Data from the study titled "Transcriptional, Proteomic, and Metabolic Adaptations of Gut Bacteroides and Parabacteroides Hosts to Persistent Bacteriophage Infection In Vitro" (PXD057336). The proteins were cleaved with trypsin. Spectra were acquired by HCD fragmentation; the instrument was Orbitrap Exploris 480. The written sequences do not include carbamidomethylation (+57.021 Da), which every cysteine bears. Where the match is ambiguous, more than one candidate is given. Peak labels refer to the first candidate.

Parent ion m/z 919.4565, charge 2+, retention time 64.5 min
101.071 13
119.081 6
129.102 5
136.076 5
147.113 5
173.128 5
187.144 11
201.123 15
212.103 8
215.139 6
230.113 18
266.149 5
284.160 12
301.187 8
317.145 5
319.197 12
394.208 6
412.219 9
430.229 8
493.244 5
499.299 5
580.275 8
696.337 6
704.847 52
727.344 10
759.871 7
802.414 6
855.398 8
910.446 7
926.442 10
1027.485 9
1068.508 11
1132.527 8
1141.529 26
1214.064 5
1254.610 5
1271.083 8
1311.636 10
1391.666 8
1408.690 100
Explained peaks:
* 147.113 = y1
* 493.244 = y4
* 580.275 = y5
* 727.344 = y6
* 855.398 = y7
* 926.442 = y8
* 1027.485 = y9
* 1141.529 = y10
* 1254.610 = y11
* 1311.636 = y12
* 1408.690 = y13
* 704.847 = y13^2+
* 201.123 = b2
* 430.229 = b4
* 129.102 = y1-H2O
* 1391.666 = y13-NH3
* 696.337 = y13-NH3^2+
* 759.871 = y14-H2O^2+
* 284.160 = b3-H2O
* 412.219 = b4-H2O
* 173.128 = a2
* 910.446 = prec-H2O^2+
* 212.103 = internal TQ-H2O
* 230.113 = internal TQ
* 317.145 = internal STQ
* 101.071 = imm(Q)
Peptide candidates:
1) LSTQPGINTAQFSTNMK, probability 99%
Monoisotopic mass: 1836.9040 Da
Mass error: -3.0 ppm
Share of listed intensity explained: 79%
Bonds covered: 12 of 16